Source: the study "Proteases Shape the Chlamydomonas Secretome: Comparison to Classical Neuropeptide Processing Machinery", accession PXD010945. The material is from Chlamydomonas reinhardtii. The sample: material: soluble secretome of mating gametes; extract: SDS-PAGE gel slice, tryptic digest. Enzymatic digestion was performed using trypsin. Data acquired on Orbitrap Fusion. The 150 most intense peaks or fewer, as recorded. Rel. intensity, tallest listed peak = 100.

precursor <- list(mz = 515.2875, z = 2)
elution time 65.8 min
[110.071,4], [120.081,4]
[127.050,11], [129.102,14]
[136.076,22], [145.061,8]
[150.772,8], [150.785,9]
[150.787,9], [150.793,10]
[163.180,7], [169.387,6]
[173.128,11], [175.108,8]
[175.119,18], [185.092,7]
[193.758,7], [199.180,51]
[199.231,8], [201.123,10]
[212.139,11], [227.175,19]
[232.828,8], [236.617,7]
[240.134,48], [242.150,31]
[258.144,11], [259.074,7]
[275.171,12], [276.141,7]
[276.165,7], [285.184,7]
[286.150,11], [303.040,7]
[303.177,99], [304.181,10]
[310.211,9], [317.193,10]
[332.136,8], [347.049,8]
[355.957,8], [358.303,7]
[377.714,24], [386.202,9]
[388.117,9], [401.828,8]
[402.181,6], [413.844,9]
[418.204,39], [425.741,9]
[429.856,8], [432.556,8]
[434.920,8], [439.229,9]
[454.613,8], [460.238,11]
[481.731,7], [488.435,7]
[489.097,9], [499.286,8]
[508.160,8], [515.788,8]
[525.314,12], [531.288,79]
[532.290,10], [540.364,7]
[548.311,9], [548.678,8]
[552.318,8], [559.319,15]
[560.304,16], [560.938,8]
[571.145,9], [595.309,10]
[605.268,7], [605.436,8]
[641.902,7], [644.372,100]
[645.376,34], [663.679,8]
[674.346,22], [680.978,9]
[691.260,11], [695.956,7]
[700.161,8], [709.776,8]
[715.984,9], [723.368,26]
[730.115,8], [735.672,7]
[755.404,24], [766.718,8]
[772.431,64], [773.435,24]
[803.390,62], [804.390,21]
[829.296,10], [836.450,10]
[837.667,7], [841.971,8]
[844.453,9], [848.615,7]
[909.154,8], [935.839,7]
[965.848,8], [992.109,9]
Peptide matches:
- GSLQLLDQR	99%
Modifications: none
Bond coverage: 7 of 8
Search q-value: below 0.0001
Protein: Methylthioribose-1-phosphate isomerase (CHLRE_16g673550v5, A0A2K3CVJ1)
Taxon: Chlamydomonas reinhardtii
Measured neutral mass: 1028.560 Da
Order taken from the database: G1-S2
Peak labels: y1 (175.119); y2 (303.177); y3 (418.204); y4 (531.288); y5 (644.372); y6 (772.431); b2 (145.061); b3 (258.144); b4 (386.202); b5 (499.286); y2-NH3 (286.150); y6-NH3 (755.404); y6-H2O 2+ (377.714); b2-H2O (127.050); b3-H2O (240.134); y2 isotope (304.181); y4 isotope (532.290); y5 isotope (645.376); y6 isotope (773.435)